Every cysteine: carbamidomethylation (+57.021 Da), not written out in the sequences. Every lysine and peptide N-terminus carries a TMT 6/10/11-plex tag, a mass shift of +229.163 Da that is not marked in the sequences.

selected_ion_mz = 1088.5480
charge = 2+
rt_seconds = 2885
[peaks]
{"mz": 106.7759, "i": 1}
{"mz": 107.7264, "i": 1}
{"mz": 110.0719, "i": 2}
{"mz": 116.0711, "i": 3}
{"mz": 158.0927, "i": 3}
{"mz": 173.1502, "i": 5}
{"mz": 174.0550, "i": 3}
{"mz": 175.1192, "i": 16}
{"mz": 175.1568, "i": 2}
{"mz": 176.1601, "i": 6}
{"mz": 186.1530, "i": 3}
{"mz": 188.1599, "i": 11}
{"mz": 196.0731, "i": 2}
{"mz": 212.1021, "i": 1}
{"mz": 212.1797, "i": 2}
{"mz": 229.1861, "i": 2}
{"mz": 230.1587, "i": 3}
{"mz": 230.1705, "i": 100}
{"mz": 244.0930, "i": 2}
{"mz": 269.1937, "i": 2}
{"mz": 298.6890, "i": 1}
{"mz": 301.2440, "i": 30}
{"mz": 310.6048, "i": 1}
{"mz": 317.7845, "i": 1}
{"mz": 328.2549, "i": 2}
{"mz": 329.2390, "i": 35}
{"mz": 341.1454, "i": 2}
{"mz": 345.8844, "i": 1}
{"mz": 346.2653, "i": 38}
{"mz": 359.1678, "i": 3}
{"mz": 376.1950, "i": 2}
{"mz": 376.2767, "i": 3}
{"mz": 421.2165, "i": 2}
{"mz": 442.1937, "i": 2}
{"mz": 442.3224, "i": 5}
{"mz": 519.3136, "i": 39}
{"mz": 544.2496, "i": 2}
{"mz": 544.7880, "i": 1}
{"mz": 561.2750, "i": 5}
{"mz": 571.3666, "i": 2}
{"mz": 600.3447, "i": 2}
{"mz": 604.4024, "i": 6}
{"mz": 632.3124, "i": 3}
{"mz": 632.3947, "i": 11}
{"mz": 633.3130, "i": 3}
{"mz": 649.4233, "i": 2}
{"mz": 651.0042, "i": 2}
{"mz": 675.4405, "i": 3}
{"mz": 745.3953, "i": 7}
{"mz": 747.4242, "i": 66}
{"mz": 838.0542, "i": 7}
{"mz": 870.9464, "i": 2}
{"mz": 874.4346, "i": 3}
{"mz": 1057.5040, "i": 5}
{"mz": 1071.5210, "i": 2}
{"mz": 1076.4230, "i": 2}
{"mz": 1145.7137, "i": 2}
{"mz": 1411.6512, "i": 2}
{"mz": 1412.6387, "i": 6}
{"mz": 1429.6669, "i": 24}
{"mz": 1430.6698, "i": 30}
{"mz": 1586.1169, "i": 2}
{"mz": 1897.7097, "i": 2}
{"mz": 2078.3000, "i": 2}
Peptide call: VW(kyn)LDPNETNEIANANSR
Posterior probability: 90%
Other candidates: n/a
PTMs: oxidation to kynurenine on W2
Calculated mass: 2175.0759 Da
Matched intensity: 74%
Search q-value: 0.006
Protein match: Large ribosomal subunit protein eL19 (Rpl19, P84099)
Protein positions: 22-38
Species: Mus musculus
Fragment assignments:
m/z 175.12: y1
m/z 376.20: y3
m/z 561.28: y5
m/z 632.31: y6
m/z 745.40: y7
m/z 874.43: y8
m/z 1429.67: y13
m/z 329.24: b1
m/z 519.31: b2
m/z 632.39: b3
m/z 747.42: b4
m/z 158.09: y1-NH3
m/z 359.17: y3-NH3
m/z 544.25: y5-NH3
m/z 1071.52: y10-H2O
m/z 1411.65: y13-H2O
m/z 1412.64: y13-NH3
m/z 301.24: a1
m/z 604.40: a3
m/z 212.10: int. PN
m/z 244.09: int. NE
m/z 341.15: int. PNE
m/z 442.19: int. PNET
m/z 230.17: whole tag
m/z 1430.67: y13+i

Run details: The origin of the sample is Mus musculus. Experimental condition: strain: C57BL/6 background; material: tibialis anterior muscle; health: mixed: healthy and Duchenne muscular dystrophy models; multiplexed genotypes: wild type, mdx, mdx52 (3 mice each); fraction: IEF fraction 22. Enzymatic digestion was performed using trypsin. The instrument in this experiment was Q Exactive; ions were fragmented by HCD.